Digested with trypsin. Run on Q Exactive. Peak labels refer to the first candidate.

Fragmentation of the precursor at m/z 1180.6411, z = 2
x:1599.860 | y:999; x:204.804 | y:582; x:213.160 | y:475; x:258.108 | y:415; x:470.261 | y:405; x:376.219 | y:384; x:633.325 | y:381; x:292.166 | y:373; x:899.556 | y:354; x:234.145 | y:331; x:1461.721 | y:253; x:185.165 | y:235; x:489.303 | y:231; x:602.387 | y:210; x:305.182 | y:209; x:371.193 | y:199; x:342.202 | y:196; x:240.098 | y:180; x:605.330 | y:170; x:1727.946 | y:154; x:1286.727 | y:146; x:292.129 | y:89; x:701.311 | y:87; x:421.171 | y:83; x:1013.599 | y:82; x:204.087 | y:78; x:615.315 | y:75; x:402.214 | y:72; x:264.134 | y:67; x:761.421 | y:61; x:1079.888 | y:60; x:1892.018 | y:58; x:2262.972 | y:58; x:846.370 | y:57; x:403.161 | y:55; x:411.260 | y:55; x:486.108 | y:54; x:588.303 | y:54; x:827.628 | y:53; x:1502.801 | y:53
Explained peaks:
y(2) +SK	234.145
y(3) +A	305.182
y(4) +A	376.219
y(5) +L	489.303
y(6) +L	602.387
y(9) +PSL	899.556
y(10) +N	1013.599
y(13) +ATT	1286.727
y(15) +TD	1502.801
y(16) +P	1599.860
y(17) +K	1727.946
b(2) +VI	213.160
b(3) +E	342.202
b(4) +Q	470.261
b(5) +Y	633.325
b(6) +K	761.421
b(13)	1461.721
b(5)-H2O	615.315
a(2)	185.165
a(5)	605.330
EQ-H2O internal	240.098
EQ internal	258.108
QY-CO internal	264.134
QY internal	292.129
YK internal	292.166
IEQ internal	371.193
EQY-H2O internal	403.161
PSLL internal	411.260
EQY internal	421.171
Top candidate: VIEQYKPTDATTNPSLLLAASK, 99%
Theoretical neutral mass: 2359.2635 Da
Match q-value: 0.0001
Stretches of unproven order: V1-I2, T8-D9, A10-T12, P14-L16, S21-K22